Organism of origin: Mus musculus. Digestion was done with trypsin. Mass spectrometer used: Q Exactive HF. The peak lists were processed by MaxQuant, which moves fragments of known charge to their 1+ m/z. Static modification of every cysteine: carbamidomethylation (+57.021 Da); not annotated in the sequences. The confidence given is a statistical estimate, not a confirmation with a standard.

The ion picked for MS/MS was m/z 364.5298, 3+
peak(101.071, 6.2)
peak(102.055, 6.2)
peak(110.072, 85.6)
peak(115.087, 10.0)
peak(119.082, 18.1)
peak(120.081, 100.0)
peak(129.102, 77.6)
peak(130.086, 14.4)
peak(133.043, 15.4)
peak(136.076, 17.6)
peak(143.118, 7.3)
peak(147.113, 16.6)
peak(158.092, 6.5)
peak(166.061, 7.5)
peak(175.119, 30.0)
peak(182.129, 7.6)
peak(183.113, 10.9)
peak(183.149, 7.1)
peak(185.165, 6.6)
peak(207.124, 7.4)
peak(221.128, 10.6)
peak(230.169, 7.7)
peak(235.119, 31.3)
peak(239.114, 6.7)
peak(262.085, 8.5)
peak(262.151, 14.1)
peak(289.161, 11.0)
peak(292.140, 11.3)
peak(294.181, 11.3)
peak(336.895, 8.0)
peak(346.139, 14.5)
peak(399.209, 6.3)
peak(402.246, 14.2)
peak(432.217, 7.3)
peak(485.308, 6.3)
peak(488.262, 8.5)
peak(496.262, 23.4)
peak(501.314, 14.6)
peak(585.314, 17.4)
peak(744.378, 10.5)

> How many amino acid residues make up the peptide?
9 residues.

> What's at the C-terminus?
Arginine, symbol R.

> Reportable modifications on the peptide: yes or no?
No reportable modification.

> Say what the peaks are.
m/z 120.081: F immonium
m/z 110.072: H immonium
m/z 235.119: int. PH
m/z 175.119: y1
m/z 496.262: y4
m/z 262.151: y2
m/z 744.378: y6
m/z 207.124: int. PH-CO
m/z 432.217: y7-H2O 2+
m/z 183.149: a2
m/z 239.114: int. HT
m/z 158.092: y1-NH3
m/z 399.209: y3

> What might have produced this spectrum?
#1 IPHTFPHSR	confident

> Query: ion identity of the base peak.
The peak at m/z 120.081 comes from F immonium, that is, the immonium ion of phenylalanine.